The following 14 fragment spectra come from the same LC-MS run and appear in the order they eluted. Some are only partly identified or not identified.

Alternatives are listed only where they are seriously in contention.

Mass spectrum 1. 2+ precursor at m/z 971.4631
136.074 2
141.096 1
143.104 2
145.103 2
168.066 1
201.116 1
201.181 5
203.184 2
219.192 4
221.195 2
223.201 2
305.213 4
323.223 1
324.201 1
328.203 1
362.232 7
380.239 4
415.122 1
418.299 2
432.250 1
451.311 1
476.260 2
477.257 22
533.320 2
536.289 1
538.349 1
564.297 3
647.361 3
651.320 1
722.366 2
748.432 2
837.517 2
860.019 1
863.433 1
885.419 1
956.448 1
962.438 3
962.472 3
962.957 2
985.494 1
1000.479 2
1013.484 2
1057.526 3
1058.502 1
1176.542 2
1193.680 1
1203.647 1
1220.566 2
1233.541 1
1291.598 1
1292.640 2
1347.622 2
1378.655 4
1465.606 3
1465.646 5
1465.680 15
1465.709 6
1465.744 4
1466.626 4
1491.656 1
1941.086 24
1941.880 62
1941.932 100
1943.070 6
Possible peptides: {"[+304.2054]-GN[+0.9840]SSAYGAYGNYSLGR": "99%"}
Calculated monoisotopic mass: 1940.9171 Da; Mass error: -2.8 ppm; Source protein: K Homology domain-containing protein (Ahy_B04g073237, A0A444ZQ39); Observed mass: 1940.912 Da; Residues whose order the peaks leave open: G10-N11, S13-R16
Marked peaks: y4 = 432.250, y9 = 1000.479, y10 = 1057.526, y11 = 1220.566, y12 = 1291.598, y13 = 1378.655, y14 = 1465.680, b1 = 362.232, b2 = 477.257, b3 = 564.297, b4 = 651.320, b5 = 722.366, b6 = 885.419, b8 = 1013.484, b9 = 1176.542, b11 = 1347.622, y3-NH3 = 328.203, a3 = 536.289, parent-H2O++ = 962.472, parent-NH3++ = 962.957, immonium Y = 136.074, tag ion = 305.213

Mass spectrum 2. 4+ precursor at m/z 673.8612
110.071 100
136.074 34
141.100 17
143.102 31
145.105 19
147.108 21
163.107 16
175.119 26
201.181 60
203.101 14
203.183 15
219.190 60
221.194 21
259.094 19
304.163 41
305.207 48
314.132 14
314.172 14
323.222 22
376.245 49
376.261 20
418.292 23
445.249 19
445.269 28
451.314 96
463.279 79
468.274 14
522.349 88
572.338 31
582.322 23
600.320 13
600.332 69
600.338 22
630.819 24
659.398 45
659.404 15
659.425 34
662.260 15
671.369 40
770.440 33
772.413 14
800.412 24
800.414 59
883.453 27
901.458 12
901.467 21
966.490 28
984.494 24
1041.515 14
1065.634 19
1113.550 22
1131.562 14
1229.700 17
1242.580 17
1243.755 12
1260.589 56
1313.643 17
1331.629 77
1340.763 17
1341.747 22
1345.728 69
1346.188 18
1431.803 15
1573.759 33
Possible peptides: {"[+304.2054]-ASHAETTEEALEFALQHAK[+304.2054] as its M+1 isotope": "99%"}
Calculated monoisotopic mass: 2690.4125 Da; Source protein: Pyruvate kinase (Ahy_A04g020321, A0A445DHF2); Observed mass: 2691.416 Da (M+1 peak); Residues whose order the peaks leave open: T7-E8, L11-E12, F13-Q16
Marked peaks: y1 = 451.314, y2 = 522.349, y3 = 659.425, y10 = 1431.803, b1 = 376.245, b2 = 463.279, b3 = 600.338, b4 = 671.369, b5 = 800.414, b6 = 901.467, b8 = 1131.562, b9 = 1260.589, b10 = 1331.629, b12 = 1573.759, y4-NH3 = 770.440, y8-H2O = 1229.700, y11-NH3++ = 772.413, b2-H2O = 445.269, b3-H2O = 582.322, b6-H2O = 883.453, b7-H2O = 984.494, b8-H2O = 1113.550, b9-H2O = 1242.580, b10-H2O = 1313.643, a3 = 572.338, internal-TT = 203.101, internal-EAL = 314.172, immonium H = 110.071

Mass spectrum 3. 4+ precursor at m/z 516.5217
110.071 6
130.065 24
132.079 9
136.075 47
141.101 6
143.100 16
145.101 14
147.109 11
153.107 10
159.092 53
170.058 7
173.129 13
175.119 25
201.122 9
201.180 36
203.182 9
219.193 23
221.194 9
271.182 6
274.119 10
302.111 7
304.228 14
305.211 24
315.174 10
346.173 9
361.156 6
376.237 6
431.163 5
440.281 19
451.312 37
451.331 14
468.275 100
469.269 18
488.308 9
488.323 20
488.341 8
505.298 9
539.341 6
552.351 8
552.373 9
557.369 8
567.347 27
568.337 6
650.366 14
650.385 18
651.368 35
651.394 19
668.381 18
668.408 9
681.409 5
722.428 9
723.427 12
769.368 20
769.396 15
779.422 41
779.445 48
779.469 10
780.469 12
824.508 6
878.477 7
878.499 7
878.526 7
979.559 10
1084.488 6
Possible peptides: {"[+304.2054]-YWDWELANETK[+304.2054]": "99%"}
Calculated monoisotopic mass: 2062.0621 Da; Mass error: -2.1 ppm; Observed mass: 2062.058 Da; Residues whose order the peaks leave open: W2-D3, W4-E5, L6-N8
Marked peaks: y1 = 451.312, y2 = 552.373, y3 = 681.409, y6 = 979.559, b1 = 468.275, b3 = 769.396, b5 = 1084.488, a1 = 440.281, immonium Y = 136.075, immonium W = 159.092, tag ion = 305.211

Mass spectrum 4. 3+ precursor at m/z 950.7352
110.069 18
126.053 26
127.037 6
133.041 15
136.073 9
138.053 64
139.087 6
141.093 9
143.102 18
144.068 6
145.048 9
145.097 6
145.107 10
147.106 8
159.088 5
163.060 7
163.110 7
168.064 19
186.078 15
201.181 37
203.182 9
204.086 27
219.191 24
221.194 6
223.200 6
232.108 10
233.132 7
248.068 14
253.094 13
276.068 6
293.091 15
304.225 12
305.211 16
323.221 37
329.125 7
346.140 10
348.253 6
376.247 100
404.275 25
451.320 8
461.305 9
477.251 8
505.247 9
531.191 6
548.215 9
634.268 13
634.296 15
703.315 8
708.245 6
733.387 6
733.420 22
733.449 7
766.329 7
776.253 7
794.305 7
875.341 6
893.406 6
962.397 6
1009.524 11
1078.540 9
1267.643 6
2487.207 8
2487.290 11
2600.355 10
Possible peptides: {"[+304.2054]-APPYFEC[+57.0215]VC[+57.0215]VDTFDHC[+57.0215]PASC[+57.0215]N": "90%"}
Calculated monoisotopic mass: 2849.1860 Da; Mass error: -0.8 ppm; Observed mass: 2849.184 Da; Residues whose order the peaks leave open: P2-Y4, F5-E6, C7-H15, P17-S19, C20-N21
Marked peaks: y2 = 293.091, y5 = 548.215, y6 = 708.245, b1 = 376.247, b4 = 733.420, b6 = 1009.524, y2-NH3 = 276.068, y5-NH3 = 531.191, a1 = 348.253, internal-C[+57.0215]PA = 329.125, internal-PPYF = 505.247, immonium H = 110.069, immonium Y = 136.073, tag ion = 305.211

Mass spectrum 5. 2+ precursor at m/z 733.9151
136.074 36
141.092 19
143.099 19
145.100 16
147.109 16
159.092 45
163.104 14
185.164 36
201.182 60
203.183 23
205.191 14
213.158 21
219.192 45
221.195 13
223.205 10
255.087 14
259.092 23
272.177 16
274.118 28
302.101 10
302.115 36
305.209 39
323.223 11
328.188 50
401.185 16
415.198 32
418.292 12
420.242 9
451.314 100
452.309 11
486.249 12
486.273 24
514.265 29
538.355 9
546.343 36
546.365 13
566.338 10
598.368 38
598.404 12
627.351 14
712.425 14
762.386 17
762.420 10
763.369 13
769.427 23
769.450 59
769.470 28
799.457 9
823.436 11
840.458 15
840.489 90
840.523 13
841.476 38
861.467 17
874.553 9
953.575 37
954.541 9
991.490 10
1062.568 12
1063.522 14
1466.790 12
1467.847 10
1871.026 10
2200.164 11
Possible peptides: {"IVDWLAGNFK[+304.2054]": "99%"}
Calculated monoisotopic mass: 1465.8236 Da; Mass error: -5.4 ppm; Observed mass: 1465.816 Da; Residues whose order the peaks leave open: I1-V2, N8-F9
Marked peaks: y1 = 451.314, y3 = 712.425, y4 = 769.450, y5 = 840.489, y6 = 953.575, b2 = 213.158, b3 = 328.188, b4 = 514.265, b5 = 627.351, a2 = 185.164, a4 = 486.273, internal-VDW = 401.185, internal-DWL = 415.198, immonium W = 159.092

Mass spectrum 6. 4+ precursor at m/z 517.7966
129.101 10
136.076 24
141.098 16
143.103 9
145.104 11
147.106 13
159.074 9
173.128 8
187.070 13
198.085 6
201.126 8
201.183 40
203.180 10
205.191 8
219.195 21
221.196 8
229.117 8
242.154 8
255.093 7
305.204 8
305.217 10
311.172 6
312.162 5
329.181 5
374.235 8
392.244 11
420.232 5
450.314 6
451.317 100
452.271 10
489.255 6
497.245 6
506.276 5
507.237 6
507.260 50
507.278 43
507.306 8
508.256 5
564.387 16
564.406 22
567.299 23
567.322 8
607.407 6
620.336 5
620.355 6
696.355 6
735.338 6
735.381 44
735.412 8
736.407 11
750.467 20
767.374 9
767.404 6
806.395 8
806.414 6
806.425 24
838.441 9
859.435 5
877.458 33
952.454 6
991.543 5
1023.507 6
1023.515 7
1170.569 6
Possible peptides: {"[+304.2054]-SDIDAALQSLN[+0.9840]ALK[+304.2054]": "95%"}
Calculated monoisotopic mass: 2067.1673 Da; Mass error: -4.8 ppm; Source protein: glycine--tRNA ligase (Ahy_A04g017085, A0A445D9W9); Observed mass: 2067.157 Da; Residues whose order the peaks leave open: L7-L10, N11-A12
Marked peaks: y1 = 451.317, y2 = 564.406, y4 = 750.467, b1 = 392.244, b2 = 507.278, b3 = 620.355, b4 = 735.381, b5 = 806.425, b6 = 877.458, b2-H2O = 489.255, b6-H2O = 859.435, internal-LQS-H2O = 311.172, internal-LQS = 329.181

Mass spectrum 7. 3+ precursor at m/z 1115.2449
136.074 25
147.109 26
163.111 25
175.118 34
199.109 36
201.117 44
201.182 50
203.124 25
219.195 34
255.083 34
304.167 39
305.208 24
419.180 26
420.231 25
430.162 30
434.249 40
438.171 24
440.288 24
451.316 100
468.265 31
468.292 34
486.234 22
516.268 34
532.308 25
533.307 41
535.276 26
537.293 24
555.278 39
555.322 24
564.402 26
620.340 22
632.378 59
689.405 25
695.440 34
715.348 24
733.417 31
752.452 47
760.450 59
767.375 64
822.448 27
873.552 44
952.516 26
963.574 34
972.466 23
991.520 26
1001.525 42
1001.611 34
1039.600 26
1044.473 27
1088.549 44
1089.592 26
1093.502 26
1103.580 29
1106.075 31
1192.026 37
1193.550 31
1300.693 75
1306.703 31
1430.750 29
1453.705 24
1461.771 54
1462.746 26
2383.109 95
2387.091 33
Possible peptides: {"[+304.2054]-EVNLIQGN[+0.9840]GEAGSIEQVNFSEAGPFK[+304.2054]": "75%", "something unlisted": "25%"}
Observed mass: 3342.713 Da
Marked peaks: y1 = 451.316, y3 = 695.440, y4 = 752.452, y9 = 1300.693, b1 = 434.249, b4 = 760.450, b6 = 1001.611, b11 = 1430.750, y6-NH3++ = 468.265

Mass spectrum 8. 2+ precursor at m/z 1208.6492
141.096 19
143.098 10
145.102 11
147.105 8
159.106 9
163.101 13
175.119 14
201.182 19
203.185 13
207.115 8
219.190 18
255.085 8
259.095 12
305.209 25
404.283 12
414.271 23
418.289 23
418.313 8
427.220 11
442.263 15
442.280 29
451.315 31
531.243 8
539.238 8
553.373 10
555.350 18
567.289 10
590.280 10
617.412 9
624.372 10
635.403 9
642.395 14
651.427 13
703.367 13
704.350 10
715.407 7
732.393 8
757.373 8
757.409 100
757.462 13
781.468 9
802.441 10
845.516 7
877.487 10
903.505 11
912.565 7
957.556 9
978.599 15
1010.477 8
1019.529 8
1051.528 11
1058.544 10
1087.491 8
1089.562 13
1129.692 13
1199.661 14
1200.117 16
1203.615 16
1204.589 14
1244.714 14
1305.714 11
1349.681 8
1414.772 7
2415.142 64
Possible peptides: {"[+304.2054]-HLSDPFGNNLLTVIAGSAER as its M+1 isotope": "99%"}
Calculated monoisotopic mass: 2414.2861 Da; Observed mass: 2415.284 Da (M+1 peak); Residues whose order the peaks leave open: P5-F6, N8-L11, A15-E19
Marked peaks: y1 = 175.119, y6 = 590.280, y7 = 703.367, y8 = 802.441, y9 = 903.505, y14 = 1414.772, b1 = 442.280, b2 = 555.350, b3 = 642.395, b4 = 757.409, b7 = 1058.544, b3-H2O = 624.372, a1 = 414.271, parent-NH3++ = 1199.661, internal-NLLT = 442.263

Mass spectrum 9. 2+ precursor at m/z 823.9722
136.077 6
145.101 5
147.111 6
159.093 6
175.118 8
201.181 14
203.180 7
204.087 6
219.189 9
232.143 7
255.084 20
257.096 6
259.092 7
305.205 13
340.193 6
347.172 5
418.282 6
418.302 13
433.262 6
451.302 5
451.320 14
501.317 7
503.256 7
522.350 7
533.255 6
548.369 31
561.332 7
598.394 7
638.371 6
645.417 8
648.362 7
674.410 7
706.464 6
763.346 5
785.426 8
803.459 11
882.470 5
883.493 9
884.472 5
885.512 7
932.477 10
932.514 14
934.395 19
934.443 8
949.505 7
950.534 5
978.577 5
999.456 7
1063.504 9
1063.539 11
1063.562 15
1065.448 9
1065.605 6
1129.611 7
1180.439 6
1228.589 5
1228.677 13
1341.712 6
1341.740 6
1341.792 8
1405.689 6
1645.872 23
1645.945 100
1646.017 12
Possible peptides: {"[+304.2054]-IVQEELEAVVGR as its M+1 isotope": "65%", "something unlisted": "35%"}
Observed mass: 1645.930 Da (M+1 peak)
Marked peaks: y1 = 175.118, y2 = 232.143, y5 = 501.317, y10 = 1129.611, y11 = 1228.677, b1 = 418.302, b3 = 645.417, b5-H2O = 885.512, parent = 1645.945

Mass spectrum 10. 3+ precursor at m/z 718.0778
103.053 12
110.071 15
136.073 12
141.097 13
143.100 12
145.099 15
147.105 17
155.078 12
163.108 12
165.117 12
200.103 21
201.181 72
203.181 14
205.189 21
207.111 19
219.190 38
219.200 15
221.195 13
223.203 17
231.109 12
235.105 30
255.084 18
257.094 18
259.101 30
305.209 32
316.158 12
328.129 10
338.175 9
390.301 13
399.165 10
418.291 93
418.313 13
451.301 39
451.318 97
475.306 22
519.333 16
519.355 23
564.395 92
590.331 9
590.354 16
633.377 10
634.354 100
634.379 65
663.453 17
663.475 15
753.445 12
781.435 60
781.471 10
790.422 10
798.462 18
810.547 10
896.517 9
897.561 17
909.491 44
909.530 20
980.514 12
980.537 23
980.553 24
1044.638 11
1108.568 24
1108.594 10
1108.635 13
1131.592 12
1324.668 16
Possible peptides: {"[+304.2054]-LTN[+0.9840]FQAQFSFVIK[+304.2054]": "98%"}
Calculated monoisotopic mass: 2151.2190 Da; Mass error: -3.4 ppm; Observed mass: 2151.212 Da; Residues whose order the peaks leave open: T2-N3
Marked peaks: y1 = 451.318, y2 = 564.395, y3 = 663.475, y4 = 810.547, y5 = 897.561, y6 = 1044.638, b1 = 418.291, b3 = 634.379, b4 = 781.435, b5 = 909.491, b6 = 980.537, b7 = 1108.594, b9-H2O = 1324.668, a1 = 390.301, a4 = 753.445

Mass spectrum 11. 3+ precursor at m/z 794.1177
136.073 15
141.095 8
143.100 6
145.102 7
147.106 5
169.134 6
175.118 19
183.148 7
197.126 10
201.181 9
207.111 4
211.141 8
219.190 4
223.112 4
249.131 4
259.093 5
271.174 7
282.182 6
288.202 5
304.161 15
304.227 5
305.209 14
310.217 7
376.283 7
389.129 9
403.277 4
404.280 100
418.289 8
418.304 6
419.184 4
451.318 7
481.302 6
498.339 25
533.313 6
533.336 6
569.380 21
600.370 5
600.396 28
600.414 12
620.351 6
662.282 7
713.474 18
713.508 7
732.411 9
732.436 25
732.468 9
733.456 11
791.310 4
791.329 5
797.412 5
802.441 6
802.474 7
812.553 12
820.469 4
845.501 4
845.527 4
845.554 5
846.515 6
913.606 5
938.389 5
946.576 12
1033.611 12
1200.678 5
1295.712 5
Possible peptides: {"[+304.2054]-VPVIVTGN[+0.9840]DFSTLYAPLIR": "95%"}
Calculated monoisotopic mass: 2379.3357 Da; Mass error: -1.8 ppm; Source protein: Ribulose bisphosphate carboxylase/oxygenase activase, chloroplastic (Ahy_B02g060813, A0A445AJL0); Observed mass: 2379.331 Da; Residues whose order the peaks leave open: P2-V3, G7-N8, P16-L17
Marked peaks: y1 = 175.118, y2 = 288.202, y4 = 498.339, y5 = 569.380, y6 = 732.436, y7 = 845.527, y8 = 946.576, y9 = 1033.611, y11 = 1295.712, b1 = 404.280, b3 = 600.396, b4 = 713.474, b5 = 812.553, b6 = 913.606, b9 = 1200.678, y2-NH3 = 271.174, a1 = 376.283, internal-PV-CO = 169.134, internal-PV = 197.126, internal-APL = 282.182, internal-TGN[+0.9840]D = 389.129, immonium Y = 136.073

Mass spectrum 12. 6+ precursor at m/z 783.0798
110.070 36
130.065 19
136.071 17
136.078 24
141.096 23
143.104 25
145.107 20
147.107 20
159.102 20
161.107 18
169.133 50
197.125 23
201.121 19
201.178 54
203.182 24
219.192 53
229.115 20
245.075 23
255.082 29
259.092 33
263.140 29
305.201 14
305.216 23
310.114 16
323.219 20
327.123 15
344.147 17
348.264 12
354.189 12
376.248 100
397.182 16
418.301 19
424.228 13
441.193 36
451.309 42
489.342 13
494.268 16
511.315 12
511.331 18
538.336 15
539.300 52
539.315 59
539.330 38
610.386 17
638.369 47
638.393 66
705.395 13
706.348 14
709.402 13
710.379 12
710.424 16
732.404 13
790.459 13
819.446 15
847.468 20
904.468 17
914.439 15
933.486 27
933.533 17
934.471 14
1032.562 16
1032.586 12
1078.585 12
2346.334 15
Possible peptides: unassigned
Observed mass: 4692.435 Da

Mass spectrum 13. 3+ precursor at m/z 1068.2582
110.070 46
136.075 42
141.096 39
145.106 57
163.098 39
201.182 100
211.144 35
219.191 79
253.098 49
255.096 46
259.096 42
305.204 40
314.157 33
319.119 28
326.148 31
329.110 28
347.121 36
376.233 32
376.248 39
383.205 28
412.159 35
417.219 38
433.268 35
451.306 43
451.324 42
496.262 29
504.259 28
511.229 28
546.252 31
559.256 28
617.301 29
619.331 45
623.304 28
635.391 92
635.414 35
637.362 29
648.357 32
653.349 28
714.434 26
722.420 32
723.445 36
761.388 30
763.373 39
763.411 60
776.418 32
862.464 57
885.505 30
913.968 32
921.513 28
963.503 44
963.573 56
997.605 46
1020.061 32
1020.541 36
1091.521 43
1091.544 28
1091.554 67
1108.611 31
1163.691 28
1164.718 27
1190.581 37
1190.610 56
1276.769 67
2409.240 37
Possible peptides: {"[+304.2054]-AGSQDVNDVLTAVDHVISLGLASPSK[+304.2054] as its M+1 isotope": "90%"}
Calculated monoisotopic mass: 3200.7502 Da; Source protein: acylaminoacyl-peptidase (Ahy_B02g060597, A0A445AJ02); Observed mass: 3201.753 Da (M+1 peak); Residues whose order the peaks leave open: S3-Q4, D5-V6, N7-D8, L10-H15, S18-L19, G20-S23, P24-S25
Marked peaks: y1 = 451.324, y3 = 635.414, y7 = 963.573, y9 = 1163.691, y10 = 1276.769, b1 = 376.248, b2 = 433.268, b4 = 648.357, b6 = 862.464, b8 = 1091.521, b9 = 1190.610, b15++ = 913.968, b16++ = 963.503, immonium H = 110.070

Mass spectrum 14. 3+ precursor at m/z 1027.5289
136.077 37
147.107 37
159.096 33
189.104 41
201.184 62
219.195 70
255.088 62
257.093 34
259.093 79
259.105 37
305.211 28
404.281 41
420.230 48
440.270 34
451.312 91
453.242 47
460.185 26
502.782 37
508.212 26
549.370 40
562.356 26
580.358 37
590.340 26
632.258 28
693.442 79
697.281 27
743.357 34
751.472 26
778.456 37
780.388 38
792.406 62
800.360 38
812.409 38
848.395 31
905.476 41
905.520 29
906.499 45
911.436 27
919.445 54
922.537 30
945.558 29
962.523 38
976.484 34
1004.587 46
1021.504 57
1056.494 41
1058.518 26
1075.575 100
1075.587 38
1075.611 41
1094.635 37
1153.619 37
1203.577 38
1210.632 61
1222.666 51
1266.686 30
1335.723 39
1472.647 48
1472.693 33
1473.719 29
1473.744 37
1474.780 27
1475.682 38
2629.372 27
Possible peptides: {"[+304.2054]-DVASDLVAFLNASPTAFHAVEEAMNR as its M+1 isotope": "80%", "something unlisted": "20%"}
Observed mass: 3079.565 Da (M+1 peak)
Marked peaks: y7 = 848.395, y8 = 919.445, y9 = 1056.494, y10 = 1203.577, y13 = 1472.693, b3 = 590.340, b5 = 792.406, b6 = 905.476, b8 = 1075.587, b9 = 1222.666, b10 = 1335.723, a3 = 562.356, parent-NH3+++ = 1021.504, tag ion = 305.211

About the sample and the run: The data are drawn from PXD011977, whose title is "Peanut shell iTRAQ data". The sample material stems from Arachis hypogaea. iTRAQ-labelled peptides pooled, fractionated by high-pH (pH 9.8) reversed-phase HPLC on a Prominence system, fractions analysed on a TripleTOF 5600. The sample: run type: fraction series; material: shell; extract: high-pH reversed-phase peptide fraction; itraq channels: mixed treatment conditions. The digesting enzyme was trypsin. Instrument of acquisition: TripleTOF 5600.